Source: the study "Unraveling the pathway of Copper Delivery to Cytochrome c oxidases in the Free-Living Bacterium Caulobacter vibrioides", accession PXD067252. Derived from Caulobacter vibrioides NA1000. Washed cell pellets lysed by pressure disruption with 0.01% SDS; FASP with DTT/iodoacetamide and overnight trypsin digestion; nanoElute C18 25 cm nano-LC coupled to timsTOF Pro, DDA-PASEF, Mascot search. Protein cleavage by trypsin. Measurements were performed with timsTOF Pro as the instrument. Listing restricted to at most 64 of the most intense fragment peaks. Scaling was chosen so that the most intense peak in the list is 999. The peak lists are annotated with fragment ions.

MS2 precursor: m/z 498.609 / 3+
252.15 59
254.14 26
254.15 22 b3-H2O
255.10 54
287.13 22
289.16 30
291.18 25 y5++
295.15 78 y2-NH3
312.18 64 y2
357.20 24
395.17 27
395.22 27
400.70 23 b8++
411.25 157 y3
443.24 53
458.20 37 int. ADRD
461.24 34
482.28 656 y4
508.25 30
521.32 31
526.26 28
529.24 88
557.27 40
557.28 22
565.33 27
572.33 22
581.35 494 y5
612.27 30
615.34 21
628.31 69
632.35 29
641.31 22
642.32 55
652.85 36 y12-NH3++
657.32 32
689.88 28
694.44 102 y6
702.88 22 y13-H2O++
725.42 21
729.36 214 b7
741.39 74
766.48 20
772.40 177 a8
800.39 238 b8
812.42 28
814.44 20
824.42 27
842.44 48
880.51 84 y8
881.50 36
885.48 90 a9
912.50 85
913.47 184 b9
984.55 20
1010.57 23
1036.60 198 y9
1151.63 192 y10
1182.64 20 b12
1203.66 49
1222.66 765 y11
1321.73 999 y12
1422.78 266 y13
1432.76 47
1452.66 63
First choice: ATVADRDAIVAVHR
Reliability: very high
Chemical formula: C63H108N22O20
Share of listed intensity explained: 78%
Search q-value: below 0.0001
Protein's organism: Caulobacter vibrioides
Order taken from the database: H13-R14